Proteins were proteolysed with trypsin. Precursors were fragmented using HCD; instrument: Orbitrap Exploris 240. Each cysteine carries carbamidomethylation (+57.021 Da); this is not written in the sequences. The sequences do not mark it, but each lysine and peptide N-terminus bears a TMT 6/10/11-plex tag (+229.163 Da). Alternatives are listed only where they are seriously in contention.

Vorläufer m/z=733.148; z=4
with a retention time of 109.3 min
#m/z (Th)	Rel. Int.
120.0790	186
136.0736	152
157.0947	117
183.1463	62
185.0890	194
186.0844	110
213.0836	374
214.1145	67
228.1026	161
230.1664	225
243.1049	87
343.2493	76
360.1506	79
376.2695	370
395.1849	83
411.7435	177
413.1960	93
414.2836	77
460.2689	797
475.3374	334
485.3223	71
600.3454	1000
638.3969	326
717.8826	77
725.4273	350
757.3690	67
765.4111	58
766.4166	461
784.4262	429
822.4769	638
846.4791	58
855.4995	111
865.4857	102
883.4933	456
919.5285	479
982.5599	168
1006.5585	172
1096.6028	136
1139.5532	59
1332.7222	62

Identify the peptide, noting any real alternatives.
LAADPSVVNLGQGFPDISPPSYVK
Estimated confidence: confident, 99%

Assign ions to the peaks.
imm. F 120.08 | imm. Y 136.07 | int PS-CO 157.09 | int PS 185.09 | int GQ 186.08 | int DP 213.08 | int VN 214.11 | cleaved tag 230.17 | int GQG 243.10 | b1 343.25 | int FPD 360.15 | y1 376.27 | y5²⁺ 411.74 | int PDIS 413.20 | b2 414.28 | y6²⁺ 460.27 | y2 475.34 | b3 485.32 | b4 600.35 | y3 638.40 | y4 725.43 | b6-H2O 766.42 | b6 784.43 | y5 822.48 | a7 855.50 | b7-H2O 865.49 | b7 883.49 | y6 919.53 | b8 982.56 | y7 1006.56 | b9 1096.60